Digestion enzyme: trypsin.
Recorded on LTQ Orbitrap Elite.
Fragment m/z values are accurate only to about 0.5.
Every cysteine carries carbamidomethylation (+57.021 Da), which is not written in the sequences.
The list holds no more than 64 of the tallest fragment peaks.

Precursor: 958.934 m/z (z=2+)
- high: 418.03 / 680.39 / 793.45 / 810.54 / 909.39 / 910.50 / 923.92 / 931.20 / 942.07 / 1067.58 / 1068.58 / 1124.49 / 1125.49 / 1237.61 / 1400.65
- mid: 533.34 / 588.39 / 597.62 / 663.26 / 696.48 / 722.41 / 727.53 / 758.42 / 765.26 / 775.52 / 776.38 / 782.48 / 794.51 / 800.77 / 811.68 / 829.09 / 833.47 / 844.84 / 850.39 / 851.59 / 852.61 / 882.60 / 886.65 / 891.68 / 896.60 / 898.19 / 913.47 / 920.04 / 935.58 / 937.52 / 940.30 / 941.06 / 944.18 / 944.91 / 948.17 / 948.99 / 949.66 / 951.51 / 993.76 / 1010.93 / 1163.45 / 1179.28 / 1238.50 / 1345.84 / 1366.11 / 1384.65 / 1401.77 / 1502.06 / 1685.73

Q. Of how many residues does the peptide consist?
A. Residue count: 17.

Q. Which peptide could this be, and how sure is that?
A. DWSGAYLGGTVNYDWGR
Confidence: 99%
Runners-up: nothing close

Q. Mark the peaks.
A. 418.03 (y3); 533.34 (y4); 680.39 (b6); 696.48 (y5); 727.53 (y13-H2O^2); 765.26 (a7 or y14^2); 775.52 (b7-H2O); 793.45 (b7); 794.51 (b7 13C); 810.54 (y6); 811.68 (y6 13C); 850.39 (b8); 851.59 (b8 13C); 909.39 (y7); 910.50 (y7 13C); 1067.58 (y9); 1124.49 (y10); 1125.49 (y10 13C); 1237.61 (y11); 1238.50 (y11 13C); 1384.65 (b13); 1400.65 (y12); 1401.77 (y12 13C); 1685.73 (b15)

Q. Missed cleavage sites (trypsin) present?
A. No site was missed.

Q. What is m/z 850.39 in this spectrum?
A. Identity of m/z 850.39: b8 - the first 8 residues (DWSGAYLG), charge 1+.

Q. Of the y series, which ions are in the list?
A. y3, y4, y5, y6, y7, y9, y10, y11 and y12.